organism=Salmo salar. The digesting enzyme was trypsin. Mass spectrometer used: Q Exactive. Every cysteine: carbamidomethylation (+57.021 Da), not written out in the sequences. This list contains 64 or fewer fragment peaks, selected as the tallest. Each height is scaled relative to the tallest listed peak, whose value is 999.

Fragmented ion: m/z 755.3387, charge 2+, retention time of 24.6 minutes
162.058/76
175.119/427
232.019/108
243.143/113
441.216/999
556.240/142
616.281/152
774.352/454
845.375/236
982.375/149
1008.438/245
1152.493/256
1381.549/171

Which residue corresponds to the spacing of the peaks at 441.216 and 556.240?
It works out to 115.024, which fits aspartate (D) (residue mass 115.027).

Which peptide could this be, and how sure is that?
KNDGSYAAFDHER
ID confidence: 99%

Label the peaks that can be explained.
441.22 -> y3; 774.35 -> y6; 175.12 -> y1; 1152.49 -> y10; 1008.44 -> y8; 845.38 -> y7; 1381.55 -> y12; 556.24 -> y4; 243.14 -> b2

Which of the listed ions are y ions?
y1, y3, y4, y6, y7, y8, y10 and y12.

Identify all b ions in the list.
b2.